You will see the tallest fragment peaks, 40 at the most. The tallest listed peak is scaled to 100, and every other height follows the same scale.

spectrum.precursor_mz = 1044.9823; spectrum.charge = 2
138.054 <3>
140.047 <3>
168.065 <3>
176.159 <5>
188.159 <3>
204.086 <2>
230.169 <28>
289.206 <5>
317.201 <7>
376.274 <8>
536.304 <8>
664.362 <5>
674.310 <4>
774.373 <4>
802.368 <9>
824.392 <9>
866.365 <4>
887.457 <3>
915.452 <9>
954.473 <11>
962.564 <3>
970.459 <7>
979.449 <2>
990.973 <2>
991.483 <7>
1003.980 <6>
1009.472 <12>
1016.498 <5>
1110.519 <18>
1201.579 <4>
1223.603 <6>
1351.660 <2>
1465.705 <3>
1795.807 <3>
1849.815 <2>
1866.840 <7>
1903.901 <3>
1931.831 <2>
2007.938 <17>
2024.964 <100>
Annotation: 376.274 [y1+ +K(tmt)], 536.304 [y2+ +C(cam)], 664.362 [y3+ +Q], 824.392 [y4+ +C(cam)], 1009.472 [y6+ +GQ], 1110.519 [y7+ +T], 1223.603 [y8+ +I], 1351.660 [y9+ +Q], 1465.705 [y10+ +N], 317.201 [b1+ +(tmt)-S], 866.365 [b5+], 979.449 [b6+ +I], 674.310 [b4-CH4SO+], 802.368 [b5-CH4SO+], 915.452 [b6-CH4SO+], 1016.498 [b7-CH4SO+], 1201.579 [b9-CH4SO+], 289.206 [a1+], 230.169 [tag ion]
Proposed peptides:
#1 (tmt)-SM(ox)C(cam)NQITGQC(cam)QC(cam)K(tmt), fairly confident, 90%
Chemical formula: C76[13C]8H143N23[15N]2O28S4
Error: -6.0 ppm
Bond coverage: 10 of 12
Protein: Laminin subunit beta-1 (NEMVEDRAFT_v1g187372, A7S9X8)
Protein positions: 1075-1087
Protein's organism: Nematostella vectensis
Stretches of unproven order: M2-C3, G8-Q9

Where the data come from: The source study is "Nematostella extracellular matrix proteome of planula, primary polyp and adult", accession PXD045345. The sample derives from Nematostella vectensis. Sample conditions: material: decellularized mesoglea (extracellular matrix). The protein sample was treated with trypsin for digestion. What were the spectra measured on? Q Exactive.